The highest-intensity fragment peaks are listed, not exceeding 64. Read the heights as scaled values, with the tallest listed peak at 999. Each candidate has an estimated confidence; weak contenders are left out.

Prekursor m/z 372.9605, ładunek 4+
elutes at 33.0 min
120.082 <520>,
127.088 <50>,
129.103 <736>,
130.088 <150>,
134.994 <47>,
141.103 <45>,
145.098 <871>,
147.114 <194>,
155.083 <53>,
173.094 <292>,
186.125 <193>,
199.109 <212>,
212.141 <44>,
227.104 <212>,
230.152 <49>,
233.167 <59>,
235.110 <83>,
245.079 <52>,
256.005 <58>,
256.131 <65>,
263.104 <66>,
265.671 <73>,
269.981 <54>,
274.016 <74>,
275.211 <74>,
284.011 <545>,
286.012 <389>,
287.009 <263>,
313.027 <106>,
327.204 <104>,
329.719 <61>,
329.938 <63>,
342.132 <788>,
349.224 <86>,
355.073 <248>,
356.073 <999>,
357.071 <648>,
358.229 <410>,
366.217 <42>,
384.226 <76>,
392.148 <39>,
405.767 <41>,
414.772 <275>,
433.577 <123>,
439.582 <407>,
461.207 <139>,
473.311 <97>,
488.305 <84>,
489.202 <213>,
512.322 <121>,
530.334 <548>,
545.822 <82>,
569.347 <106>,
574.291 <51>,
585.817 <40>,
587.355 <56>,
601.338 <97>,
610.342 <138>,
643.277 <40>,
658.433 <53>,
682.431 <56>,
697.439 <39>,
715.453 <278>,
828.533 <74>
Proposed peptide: TAPEDFLGKGPTKK
Posterior probability: 99%
Monoisotopic mass: 1487.7984 Da | Share of listed intensity explained: 66% | Cleavages seen: 11 of 13 | Source protein: THO complex subunit 1 (THOC1, Q96FV9) | Residues: 417-430 | Protein's organism: Homo sapiens | Measured neutral mass: 1487.813 Da | Order not shown by the fragments: T1-A2, P11-T12
Peak labels: immonium F (120.082) | y1-H2O (129.103) | y1-NH3 (130.088) | a2 (145.098) | y1 (147.114) | b2-H2O (155.083) | b2 (173.094) | int GK (186.125) | int PT (199.109) | int TK-H2O (212.141) | int PE (227.104) | int TK (230.152) | int DF-CO (235.110) | int ED (245.079) | int GPT (256.131) | int DF (263.104) | y5++ (265.671) | y2 (275.211) | int PTK (327.204) | y6++ (329.719) | y12++++ (329.938) | int PED (342.132) | y7-H2O++ (349.224) | y7++ (358.229) | int KGPT (384.226) | int EDF (392.148) | y8-H2O++ (405.767) | y8++ (414.772) | y12+++ (439.582) | y4 (473.311) | y9++ (488.305) | int PEDF (489.202) | y5-H2O (512.322) | y5 (530.334) | y10++ (545.822) | y11-H2O++ (601.338) | y11++ (610.342) | b6-H2O (643.277) | y6 (658.433) | y7-H2O (697.439) | y7 (715.453) | y8 (828.533)

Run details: Sampled organism(s): Homo sapiens. Proteins were proteolysed with trypsin. Fragmentation = HCD.